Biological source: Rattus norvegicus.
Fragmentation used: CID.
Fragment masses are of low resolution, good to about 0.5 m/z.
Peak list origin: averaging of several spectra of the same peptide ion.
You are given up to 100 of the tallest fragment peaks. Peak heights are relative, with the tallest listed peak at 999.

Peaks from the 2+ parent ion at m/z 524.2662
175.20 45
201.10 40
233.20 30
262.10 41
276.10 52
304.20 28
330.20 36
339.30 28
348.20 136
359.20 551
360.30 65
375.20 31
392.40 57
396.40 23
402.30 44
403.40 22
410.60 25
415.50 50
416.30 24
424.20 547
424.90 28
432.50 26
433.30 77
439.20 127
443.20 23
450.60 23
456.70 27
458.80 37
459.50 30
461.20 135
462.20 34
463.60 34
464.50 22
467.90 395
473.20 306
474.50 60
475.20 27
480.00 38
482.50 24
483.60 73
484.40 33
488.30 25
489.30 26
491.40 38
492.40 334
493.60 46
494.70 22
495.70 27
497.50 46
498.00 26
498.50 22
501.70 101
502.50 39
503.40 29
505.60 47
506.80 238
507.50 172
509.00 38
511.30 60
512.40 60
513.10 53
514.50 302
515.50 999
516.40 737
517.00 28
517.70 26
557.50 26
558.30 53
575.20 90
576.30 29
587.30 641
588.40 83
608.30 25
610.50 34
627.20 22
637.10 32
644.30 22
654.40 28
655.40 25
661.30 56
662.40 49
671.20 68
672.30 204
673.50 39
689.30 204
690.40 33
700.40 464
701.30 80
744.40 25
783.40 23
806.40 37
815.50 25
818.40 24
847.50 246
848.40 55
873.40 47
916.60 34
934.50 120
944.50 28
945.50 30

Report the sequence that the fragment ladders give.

Precursor m/z = 524.2662, charge = 2+, neutral mass = 1046.518 Da.

y ladder, starting at 19.018 for water plus a proton, read from the C-terminus:
y1 175.20: +156.18 = R
y2 262.10: +86.90 = S
y3 359.20: +97.10 = P
y4 473.20: +114.00 = N
y5 587.30: +114.10 = N
y6 700.40: +113.10 = L/I
y7 847.50: +147.10 = a gap consistent with F, or M(+15.99)
y8 934.50: +87.00 = S
Gap from the last y ion to MH+: 113.03 = L/I

b ladder, starting at 1.007 for a proton, read from the N-terminus:
b2 201.10: +200.09 = possibly A + E, or C + P, or L/I + S, or T + V
b3 348.20: +147.10 = a gap consistent with F, or M(+15.99)
b4 461.20: +113.00 = L/I
b5 575.20: +114.00 = N
b6 689.30: +114.10 = N
b8 873.40: +184.10 = possibly A + L/I, or P + S
Gap between the last b ion and the whole peptide (MH+, less water): 156.11 = R

Together the steps give LS(147.10 Da)LNNPSR, with each open stretch written as its mass. L stands for leucine or isoleucine, which have the same mass.

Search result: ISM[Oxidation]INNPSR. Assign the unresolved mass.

M[Oxidation] accounts for the 147.10 gap (calc. 147.035).
Peptide mass: 1046.518 Da (calculated).

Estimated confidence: 0.99
Peak labels: {"y1": 175.20, "b2": 201.10, "y2": 262.10, "b3-18": 330.20, "b3": 348.20, "y3": 359.20, "y3 M+1": 360.30, "y7^2": 424.20, "b4-18": 443.20, "b4": 461.20, "b4 M+1": 462.20, "y8^2": 467.90, "y4": 473.20, "parent-18^2": 515.50, "b5-17": 558.30, "b5": 575.20, "b5 M+1": 576.30, "y5": 587.30, "y5 M+1": 588.40, "b6-17": 672.30, "b6": 689.30, "b6 M+1": 690.40, "y6": 700.40, "y6 M+1": 701.30, "y7": 847.50, "y7 M+1": 848.40, "b8": 873.40, "y8": 934.50}